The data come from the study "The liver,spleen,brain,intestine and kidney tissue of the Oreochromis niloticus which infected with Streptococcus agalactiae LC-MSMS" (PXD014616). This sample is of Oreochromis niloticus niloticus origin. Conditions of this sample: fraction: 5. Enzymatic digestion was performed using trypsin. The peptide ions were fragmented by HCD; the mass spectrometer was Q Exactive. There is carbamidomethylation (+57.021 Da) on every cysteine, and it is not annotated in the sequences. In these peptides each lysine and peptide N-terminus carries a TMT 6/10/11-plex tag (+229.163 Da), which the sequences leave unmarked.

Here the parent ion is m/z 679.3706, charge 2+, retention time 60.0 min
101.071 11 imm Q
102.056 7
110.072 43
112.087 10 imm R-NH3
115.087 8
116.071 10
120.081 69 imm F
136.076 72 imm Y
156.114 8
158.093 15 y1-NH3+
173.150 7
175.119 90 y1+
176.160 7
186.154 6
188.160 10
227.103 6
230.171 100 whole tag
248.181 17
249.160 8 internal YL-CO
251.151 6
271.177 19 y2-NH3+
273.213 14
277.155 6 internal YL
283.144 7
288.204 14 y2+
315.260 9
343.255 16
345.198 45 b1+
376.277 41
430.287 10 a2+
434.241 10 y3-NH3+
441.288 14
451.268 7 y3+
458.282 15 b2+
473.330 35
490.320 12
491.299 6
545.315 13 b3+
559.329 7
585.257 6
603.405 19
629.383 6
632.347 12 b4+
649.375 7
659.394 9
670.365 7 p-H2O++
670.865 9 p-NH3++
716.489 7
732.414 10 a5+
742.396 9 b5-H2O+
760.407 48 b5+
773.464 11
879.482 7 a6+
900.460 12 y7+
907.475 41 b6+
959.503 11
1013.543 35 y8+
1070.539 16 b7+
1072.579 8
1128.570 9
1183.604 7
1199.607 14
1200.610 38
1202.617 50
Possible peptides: {"DLSSQFYLR": "99%"}
Modified residues: only the fixed ones
Molecular formula: C59[13C]4H97N14[15N]O18
Theoretical neutral mass: 1356.7241 Da
Precursor error: +1.9 ppm
Bonds covered: 8 of 8
Organism: Oreochromis niloticus
Neutral mass: 1356.727 Da
Residues whose order the peaks leave open: none